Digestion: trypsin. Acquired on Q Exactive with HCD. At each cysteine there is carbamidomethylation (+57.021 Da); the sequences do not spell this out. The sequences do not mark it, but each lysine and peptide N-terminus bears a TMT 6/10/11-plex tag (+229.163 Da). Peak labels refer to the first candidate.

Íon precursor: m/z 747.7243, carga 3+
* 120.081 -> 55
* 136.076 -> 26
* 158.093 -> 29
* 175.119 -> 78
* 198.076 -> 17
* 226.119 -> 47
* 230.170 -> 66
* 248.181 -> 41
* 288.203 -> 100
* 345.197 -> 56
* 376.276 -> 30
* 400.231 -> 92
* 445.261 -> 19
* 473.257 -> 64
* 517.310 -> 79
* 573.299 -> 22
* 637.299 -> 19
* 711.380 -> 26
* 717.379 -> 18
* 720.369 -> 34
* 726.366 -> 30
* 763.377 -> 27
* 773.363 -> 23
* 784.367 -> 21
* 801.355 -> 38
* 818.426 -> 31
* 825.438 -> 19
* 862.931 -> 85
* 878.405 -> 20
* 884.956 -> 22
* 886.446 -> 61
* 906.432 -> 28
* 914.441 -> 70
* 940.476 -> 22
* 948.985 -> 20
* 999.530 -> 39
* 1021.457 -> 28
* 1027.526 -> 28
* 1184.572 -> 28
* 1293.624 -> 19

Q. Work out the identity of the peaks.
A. 120.081 imm(F); 136.076 imm(Y); 158.093 y1-NH3; 175.119 y1; 226.119 int QP; 230.170 whole tag; 345.197 b1; 400.231 y4-H2O; 445.261 a2; 473.257 b2; 517.310 y5; 717.379 b4; 763.377 y7; 818.426 b5; 862.931 b12++; 878.405 y8; 884.956 y15++; 940.476 y16-NH3++; 948.985 y16++; 1293.624 y11-NH3

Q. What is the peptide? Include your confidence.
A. DQPFTILYRDMDVVSGR [confident, 99%]

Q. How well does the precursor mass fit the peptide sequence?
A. Calc. m/z 747.7227, error +2.2 ppm.

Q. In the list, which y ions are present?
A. y1, y5, y7, y8, y15 and y16.

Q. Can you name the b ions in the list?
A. b1, b2, b4, b5 and b12.